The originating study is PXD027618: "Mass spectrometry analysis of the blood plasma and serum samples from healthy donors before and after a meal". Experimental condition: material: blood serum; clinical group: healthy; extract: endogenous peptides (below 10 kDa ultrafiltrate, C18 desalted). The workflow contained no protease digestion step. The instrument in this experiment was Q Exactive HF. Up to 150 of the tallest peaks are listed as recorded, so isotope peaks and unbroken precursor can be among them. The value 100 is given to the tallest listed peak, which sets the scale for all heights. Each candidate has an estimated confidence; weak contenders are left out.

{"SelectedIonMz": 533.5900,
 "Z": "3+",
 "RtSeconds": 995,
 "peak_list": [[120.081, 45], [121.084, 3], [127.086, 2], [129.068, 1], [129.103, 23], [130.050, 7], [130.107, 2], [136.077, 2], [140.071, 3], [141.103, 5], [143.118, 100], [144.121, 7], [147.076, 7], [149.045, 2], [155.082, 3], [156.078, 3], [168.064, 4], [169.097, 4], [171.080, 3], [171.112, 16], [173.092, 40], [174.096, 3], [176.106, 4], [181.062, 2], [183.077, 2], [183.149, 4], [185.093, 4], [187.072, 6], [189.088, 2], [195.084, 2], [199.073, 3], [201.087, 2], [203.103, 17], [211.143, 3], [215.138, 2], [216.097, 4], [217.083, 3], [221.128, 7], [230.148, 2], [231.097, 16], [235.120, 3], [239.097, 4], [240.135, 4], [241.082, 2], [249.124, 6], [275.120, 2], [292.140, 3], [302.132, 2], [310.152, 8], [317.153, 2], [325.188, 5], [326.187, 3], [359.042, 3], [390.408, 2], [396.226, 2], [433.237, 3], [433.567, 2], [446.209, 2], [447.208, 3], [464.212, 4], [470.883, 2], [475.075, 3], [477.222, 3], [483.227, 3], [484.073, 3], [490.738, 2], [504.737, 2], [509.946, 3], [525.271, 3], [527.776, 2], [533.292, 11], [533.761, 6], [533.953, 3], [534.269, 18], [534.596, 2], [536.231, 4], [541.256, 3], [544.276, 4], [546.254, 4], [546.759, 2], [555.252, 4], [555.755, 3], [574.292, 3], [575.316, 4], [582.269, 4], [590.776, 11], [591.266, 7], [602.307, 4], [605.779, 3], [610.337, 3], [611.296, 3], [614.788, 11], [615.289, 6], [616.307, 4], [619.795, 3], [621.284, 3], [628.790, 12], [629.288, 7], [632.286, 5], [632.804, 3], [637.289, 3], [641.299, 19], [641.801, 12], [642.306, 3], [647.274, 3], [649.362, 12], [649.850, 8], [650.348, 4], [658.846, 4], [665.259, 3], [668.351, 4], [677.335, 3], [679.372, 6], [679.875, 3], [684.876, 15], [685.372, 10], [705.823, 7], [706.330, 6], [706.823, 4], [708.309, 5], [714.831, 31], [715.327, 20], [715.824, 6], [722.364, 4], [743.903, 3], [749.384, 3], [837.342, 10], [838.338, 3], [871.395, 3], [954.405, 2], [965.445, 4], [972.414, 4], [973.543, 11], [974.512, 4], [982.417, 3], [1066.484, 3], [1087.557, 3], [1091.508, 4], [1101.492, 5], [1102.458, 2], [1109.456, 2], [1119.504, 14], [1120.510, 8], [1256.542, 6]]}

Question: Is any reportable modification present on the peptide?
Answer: No, none.

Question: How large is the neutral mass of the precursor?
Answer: Using (m/z − 1.00728) × 3, the mass is 1597.748 Da.

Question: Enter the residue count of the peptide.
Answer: The peptide has 15 residues.

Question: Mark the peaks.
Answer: imm. F at 120.081; imm. F+i at 121.084; a2 at 143.118; a2+i at 144.121; y2-18 at 155.082; b2 at 171.112; y2 at 173.092; y2+i at 174.096; internal ES-28 at 189.088; internal ES-18 at 199.073; internal TN at 216.097; internal ES at 217.083; internal FT-28 at 221.128; internal TK at 230.148; internal HP at 235.120; internal FT at 249.124; y3-18 at 292.140; y6-18(2+) at 302.132; y3 at 310.152; y4 at 447.208; internal FTNT at 464.212; y9(2+) at 483.227; y11-17(2+) at 582.269; y11(2+) at 590.776; b6-18 at 616.307; y6 at 621.284; y12-18(2+) at 632.286; y12(2+) at 641.299; y12(2+)+i at 641.801; y12(2+)+2i at 642.306; y13-18(2+) at 705.823; y13-18(2+)+i at 706.330; y13-18(2+)+2i at 706.823; y7 at 708.309; y13(2+) at 714.831; y13(2+)+i at 715.327; y13(2+)+2i at 715.824; y8 at 837.342; y8+i at 838.338; y9 at 965.445; y10 at 1066.484

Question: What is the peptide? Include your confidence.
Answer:
- GIFTNTKESSSHHPG: 99%

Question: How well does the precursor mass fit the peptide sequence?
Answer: m/z (calc) = 533.5901; error = -0.2 ppm.

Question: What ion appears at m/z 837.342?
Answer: The signal at m/z 837.342 is annotated y8: the last 8 residues (ESSSHHPG), charge 1+.

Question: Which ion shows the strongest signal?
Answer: Ion a2 is the peak at m/z 143.118: the first 2 residues (GI), charge 1+, minus CO.